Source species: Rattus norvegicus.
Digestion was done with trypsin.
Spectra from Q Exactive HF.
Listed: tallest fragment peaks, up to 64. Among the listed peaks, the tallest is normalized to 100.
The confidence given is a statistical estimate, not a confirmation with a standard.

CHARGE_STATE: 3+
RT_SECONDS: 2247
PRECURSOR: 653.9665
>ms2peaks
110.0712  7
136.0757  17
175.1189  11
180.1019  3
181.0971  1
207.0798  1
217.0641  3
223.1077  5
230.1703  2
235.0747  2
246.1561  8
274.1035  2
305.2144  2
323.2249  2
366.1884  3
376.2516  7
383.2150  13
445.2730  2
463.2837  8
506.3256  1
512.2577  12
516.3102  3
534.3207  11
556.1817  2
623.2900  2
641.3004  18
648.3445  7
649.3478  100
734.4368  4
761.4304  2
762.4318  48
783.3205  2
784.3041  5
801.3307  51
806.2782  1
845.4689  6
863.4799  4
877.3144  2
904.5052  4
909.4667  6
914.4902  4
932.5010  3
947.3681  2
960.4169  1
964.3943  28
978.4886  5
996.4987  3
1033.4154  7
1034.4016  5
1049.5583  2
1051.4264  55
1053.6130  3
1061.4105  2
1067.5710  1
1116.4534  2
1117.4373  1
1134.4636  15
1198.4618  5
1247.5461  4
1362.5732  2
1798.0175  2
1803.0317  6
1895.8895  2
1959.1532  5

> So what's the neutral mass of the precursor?
That works out to 1958.878 Da: (m/z − 1.00728) × 3.

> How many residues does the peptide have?
A total of 14 residues.

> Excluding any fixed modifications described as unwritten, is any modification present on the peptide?
Yes, the following: a TMTpro tag on the N-terminus, oxidation on M6 and carbamidomethylation on C9.

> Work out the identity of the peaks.
175.1189 [y1 +R]; 246.1561 [y2 +A]; 383.2150 [y3 +H]; 512.2577 [y4 +E]; 641.3004 [y5 +E]; 801.3307 [y6 +C(+57.02)]; 964.3943 [y7 +Y]; 1051.4264 [y8 +S]; 1198.4618 [y9 +M(+15.99)]; 376.2516 [b1 +(+304.21)-A]; 463.2837 [b2 +S]; 534.3207 [b3 +A]; 649.3478 [b4 +D]; 762.4318 [b5 +L]; 909.4667 [b6 +M(+15.99)]; 996.4987 [b7 +S]; 366.1884 [y3-NH3]; 623.2900 [y5-H2O]; 783.3205 [y6-H2O]; 784.3041 [y6-NH3]; 947.3681 [y7-NH3]; 1033.4154 [y8-H2O]; 1034.4016 [y8-NH3]; 1134.4636 [y9-CH4SO]; 1247.5461 [y10-CH4SO]; 1362.5732 [y11-CH4SO]; 445.2730 [b2-H2O]; 516.3102 [b3-H2O]; 845.4689 [b6-CH4SO]; 932.5010 [b7-CH4SO]; 978.4886 [b7-H2O]; 506.3256 [a3]; 734.4368 [a5]; 207.0798 [int(M(+15.99)S-CO)]; 217.0641 [int(M(+15.99)S-H2O)]; 235.0747 [int(M(+15.99)S)]; 274.1035 [int(SAD)]; 556.1817 [int(C(+57.02)EEH)]; 110.0712 [H immonium]; 136.0757 [Y immonium]; 305.2144 [intact tag]

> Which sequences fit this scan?
(+304.21)-ASADLM(+15.99)SYC(+57.02)EEHAR, very high, 99%